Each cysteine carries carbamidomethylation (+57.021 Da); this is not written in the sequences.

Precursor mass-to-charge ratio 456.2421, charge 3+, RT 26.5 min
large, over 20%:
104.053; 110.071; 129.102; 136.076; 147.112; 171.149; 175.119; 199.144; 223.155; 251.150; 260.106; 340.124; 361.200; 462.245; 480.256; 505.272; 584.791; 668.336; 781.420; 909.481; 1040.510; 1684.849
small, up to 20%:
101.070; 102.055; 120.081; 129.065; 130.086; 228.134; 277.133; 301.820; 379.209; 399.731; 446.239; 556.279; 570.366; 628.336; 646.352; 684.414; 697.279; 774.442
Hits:
- VVGAMQLYSKDR (0.99)
Modified residues: none
Cleavages seen: 8 of 11
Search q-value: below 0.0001
From protein: Clathrin heavy chain (SMACR_05963, A0A8S8ZQY1)
Protein positions: 182-193
Observed mass: 1365.704 Da
Order taken from the database: S9-D11
Labelled peaks:
- Imm-Q, 101.070
- Imm-M, 104.053
- int(GA), 129.065
- Imm-Y, 136.076
- a2, 171.149
- y1, 175.119
- b2, 199.144
- int(VGA), 228.134
- int(MQ), 260.106
- y7-H2O^2, 446.239
- y4, 505.272
- y9^2, 556.279
- y10^2, 584.791
- y5, 668.336
- y6, 781.420
- y7, 909.481
- y8, 1040.510

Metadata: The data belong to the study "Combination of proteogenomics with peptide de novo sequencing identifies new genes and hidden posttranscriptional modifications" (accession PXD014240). The sample under study is from Sordaria macrospora. Sample conditions: strain: R19027 (wild type); genotype: wild type; genome: PRJNA391581; material: mycelium; time: 7 days; medium: BMM liquid medium; method: trypsin digestion, pH 8. The digest was prepared with trypsin.